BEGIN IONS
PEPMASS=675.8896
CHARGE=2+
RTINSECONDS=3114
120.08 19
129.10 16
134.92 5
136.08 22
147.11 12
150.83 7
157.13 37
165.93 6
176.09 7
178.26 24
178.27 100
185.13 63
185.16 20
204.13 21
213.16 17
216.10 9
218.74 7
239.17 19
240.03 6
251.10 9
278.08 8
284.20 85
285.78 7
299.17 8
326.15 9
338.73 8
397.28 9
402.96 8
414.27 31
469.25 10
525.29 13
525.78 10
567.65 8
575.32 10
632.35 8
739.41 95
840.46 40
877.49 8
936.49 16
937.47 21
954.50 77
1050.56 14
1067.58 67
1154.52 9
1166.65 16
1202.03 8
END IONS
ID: ALVLNTPNNPLGK, probability 99%
Mods: none
Chemical formula: C60H103N17O18
Theoretical neutral mass: 1349.7667 Da
Precursor error: -1.5 ppm
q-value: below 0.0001
Measured neutral mass: 1349.765 Da
Matched peaks:
129.10,y1-H2O
147.11,y1
157.13,a2
185.13,b2
185.16,LV-CO internal
204.13,y2
213.16,LV internal
216.10,NT internal
284.20,b3
326.15,PNN internal
397.28,b4
414.27,y4
525.29,y10-H2O^2+
525.78,y10-NH3^2+
575.32,y11-NH3^2+
739.41,y7
840.46,y8
936.49,y9-H2O
937.47,y9-NH3
954.50,y9
1050.56,y10-NH3
1067.58,y10
1166.65,y11

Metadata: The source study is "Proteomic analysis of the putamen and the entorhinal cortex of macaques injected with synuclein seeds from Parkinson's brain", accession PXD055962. The sample: organism: Papio (baboon). Cleaved with trypsin. Fragmentation: HCD; instrument: Orbitrap Fusion Lumos.